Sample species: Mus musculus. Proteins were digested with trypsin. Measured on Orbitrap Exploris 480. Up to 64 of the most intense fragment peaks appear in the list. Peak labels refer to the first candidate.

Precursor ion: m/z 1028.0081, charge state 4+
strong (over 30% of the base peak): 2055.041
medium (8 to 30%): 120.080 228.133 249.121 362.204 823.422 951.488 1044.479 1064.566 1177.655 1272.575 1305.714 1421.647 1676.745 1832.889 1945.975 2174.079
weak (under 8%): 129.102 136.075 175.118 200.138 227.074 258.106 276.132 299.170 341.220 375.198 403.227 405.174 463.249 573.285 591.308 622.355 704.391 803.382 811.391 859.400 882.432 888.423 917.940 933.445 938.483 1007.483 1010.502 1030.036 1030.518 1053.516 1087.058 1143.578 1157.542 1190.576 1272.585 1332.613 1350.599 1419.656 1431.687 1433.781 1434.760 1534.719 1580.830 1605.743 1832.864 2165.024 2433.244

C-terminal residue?
Lysine [K].

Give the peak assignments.
y3+	362.204
y4+	463.249
y5+	591.308
y6+	704.391
y8+	938.483
y9+	1053.516
y10+	1190.576
y11+	1350.599
y12+	1421.647
y13+	1534.719
y14+	1605.743
y14++	803.382
y17+	1832.889
y18+	1945.975
y19++	1030.036
y20++	1087.058
y21++	1143.578
y22+	2433.244
b7+	859.400
b9+	1044.479
b10+	1157.542
b11+	1272.585
b12+	1419.656
b14+	1676.745
y1-H2O+	129.102
y11-H2O+	1332.613
internal IGG	228.133
internal GQL	299.170
internal LNL	341.220
internal FLN	375.198
internal FQE	405.174
Imm-F	120.080

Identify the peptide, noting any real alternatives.
KLDLNC(cam)DGQLDFQEFLNLIGGLAIAC(cam)HDSFIQTSQK
Probability: 0.99

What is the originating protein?
Protein S100-A11 (S100a11, P50543), residues 61 to 96.

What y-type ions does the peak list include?
y3, y4, y5, y6, y8, y9, y10, y11, y12, y13, y14, y17, y18, y19, y20, y21 and y22.